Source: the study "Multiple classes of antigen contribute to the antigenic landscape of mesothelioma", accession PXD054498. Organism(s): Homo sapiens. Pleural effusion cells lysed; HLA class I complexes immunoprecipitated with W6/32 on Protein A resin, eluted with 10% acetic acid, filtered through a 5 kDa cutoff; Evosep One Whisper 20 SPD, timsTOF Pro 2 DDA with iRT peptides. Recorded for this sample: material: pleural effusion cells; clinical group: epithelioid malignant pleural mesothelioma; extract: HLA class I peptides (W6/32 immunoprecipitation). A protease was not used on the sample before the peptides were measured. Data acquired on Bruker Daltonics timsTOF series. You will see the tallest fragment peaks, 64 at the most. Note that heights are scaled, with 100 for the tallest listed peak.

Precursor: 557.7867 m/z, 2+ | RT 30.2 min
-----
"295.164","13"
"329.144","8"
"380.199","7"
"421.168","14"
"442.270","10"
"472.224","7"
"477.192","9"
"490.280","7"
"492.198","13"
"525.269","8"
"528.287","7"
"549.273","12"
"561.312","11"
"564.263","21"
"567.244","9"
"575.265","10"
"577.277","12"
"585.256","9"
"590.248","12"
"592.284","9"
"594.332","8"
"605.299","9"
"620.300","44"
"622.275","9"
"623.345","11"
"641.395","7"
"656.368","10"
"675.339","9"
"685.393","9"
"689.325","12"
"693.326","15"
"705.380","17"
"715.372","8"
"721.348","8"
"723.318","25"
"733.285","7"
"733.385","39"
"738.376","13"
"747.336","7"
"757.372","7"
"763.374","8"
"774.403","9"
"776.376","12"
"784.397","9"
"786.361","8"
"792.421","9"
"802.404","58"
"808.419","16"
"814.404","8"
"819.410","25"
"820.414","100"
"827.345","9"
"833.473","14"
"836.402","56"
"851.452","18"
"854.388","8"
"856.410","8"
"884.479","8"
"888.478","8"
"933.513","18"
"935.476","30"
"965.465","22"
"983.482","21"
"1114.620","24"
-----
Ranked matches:
1. KYQEALSYL - high, 99%
PTMs: none
Elemental formula: C52H79N11O16
Monoisotopic mass: 1113.5706 Da
Cleavages seen: 5 of 8
Taxon: Homo sapiens
Measured neutral mass: 1113.559 Da
Order not fixed by the main ion series: K1-E4
Identified fragments:
- y2, 295.164
- int. QEA, 329.144
- int. YQE, 421.168
- b4, 549.273
- b5, 620.300
- a6, 705.380
- b6-18, 715.372
- b6, 733.385
- a7, 792.421
- b7-18, 802.404
- b7, 820.414
- b8-18, 965.465
- b8, 983.482